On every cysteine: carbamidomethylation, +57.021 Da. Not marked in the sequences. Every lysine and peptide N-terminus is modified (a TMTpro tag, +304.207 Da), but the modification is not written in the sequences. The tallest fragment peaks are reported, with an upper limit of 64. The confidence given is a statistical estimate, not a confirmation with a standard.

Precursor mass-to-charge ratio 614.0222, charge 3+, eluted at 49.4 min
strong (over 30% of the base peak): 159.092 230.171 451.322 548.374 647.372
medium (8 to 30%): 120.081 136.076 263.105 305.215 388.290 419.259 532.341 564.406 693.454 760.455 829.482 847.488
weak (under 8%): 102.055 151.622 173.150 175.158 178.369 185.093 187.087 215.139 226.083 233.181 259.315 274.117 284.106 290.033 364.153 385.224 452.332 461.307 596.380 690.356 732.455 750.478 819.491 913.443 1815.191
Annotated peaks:
451.322 → y1 +K
564.406 → y2 +L
693.454 → y3 +E
419.259 → b1 +N
532.341 → b2 +L
647.372 → b3 +D
760.455 → b4 +L
847.488 → b5 +S
829.482 → b5-H2O
732.455 → a4
819.491 → a5
102.055 → immonium E
159.092 → immonium W
305.215 → tag ion
Suggested sequence: NLDLSWNELK - near certain, 99%
Formula: C71[13C]14H136N16[15N]4O24
Monoisotopic mass: 1839.0387 Da
Share of listed intensity explained: 58%
Backbone bonds with an ion: 8 of 9
Neutral mass: 1839.045 Da

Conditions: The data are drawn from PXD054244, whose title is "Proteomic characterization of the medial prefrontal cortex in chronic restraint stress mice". Taxon: Mus musculus. The proteins underwent trypsin digestion. These spectra were measured on Orbitrap Fusion Lumos.